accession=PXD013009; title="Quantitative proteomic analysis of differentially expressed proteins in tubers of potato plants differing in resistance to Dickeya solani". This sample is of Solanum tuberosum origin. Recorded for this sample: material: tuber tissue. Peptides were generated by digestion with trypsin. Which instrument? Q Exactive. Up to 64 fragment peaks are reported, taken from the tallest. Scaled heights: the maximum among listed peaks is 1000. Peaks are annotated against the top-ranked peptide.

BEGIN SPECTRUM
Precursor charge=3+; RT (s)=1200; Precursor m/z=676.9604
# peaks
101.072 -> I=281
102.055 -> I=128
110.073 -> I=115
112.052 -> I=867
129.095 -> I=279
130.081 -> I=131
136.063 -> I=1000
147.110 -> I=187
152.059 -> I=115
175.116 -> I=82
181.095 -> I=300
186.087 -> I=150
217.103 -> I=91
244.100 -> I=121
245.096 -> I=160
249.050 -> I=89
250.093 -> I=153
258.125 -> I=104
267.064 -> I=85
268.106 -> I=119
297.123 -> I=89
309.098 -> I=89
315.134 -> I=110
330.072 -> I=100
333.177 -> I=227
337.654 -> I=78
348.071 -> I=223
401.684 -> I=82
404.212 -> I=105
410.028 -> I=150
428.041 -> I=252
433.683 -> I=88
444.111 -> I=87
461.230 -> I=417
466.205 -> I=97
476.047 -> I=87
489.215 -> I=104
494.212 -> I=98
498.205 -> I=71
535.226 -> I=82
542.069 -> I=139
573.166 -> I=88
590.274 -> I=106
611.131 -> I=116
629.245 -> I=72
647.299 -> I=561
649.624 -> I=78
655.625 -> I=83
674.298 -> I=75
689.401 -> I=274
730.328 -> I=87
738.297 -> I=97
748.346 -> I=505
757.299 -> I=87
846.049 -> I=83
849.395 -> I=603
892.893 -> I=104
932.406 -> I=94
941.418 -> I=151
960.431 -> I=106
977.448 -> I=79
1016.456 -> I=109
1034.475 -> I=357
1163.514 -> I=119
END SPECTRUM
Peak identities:
| m/z | ion |
|---|---|
| 101.072 | imm(Q) |
| 102.055 | imm(E) |
| 110.073 | imm(H) |
| 147.110 | y1 |
| 186.087 | internal GQ |
| 217.103 | a2 |
| 245.096 | b2 |
| 268.106 | b6-18(2+) |
| 333.177 | y3 |
| 404.212 | y4 |
| 433.683 | b9(2+) |
| 461.230 | y5 |
| 498.205 | b10(2+) |
| 590.274 | y6 |
| 647.299 | y7 |
| 655.625 | precursor-64(3+) |
| 674.298 | b8-64 |
| 730.328 | y8-18 |
| 738.297 | b8 |
| 748.346 | y8 |
| 849.395 | y9 |
| 892.893 | y19(2+) |
| 932.406 | y20-18(2+) |
| 941.418 | y20(2+) |
| 960.431 | y10-17 |
| 977.448 | y10 |
| 1016.456 | y11-18 |
| 1034.475 | y11 |
| 1163.514 | y12 |
Top candidate: M[+15.9949]PGGGHGQQEGQTTGEGAGEK
Confidence: 0.99
Molecular formula: C79H125N27O34S
Calculated mass: 2027.8603 Da
Precursor mass error: -0.5 ppm
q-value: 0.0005
Neutral mass: 2027.859 Da
Residues the ladder does not order: G3-Q8, G19-E20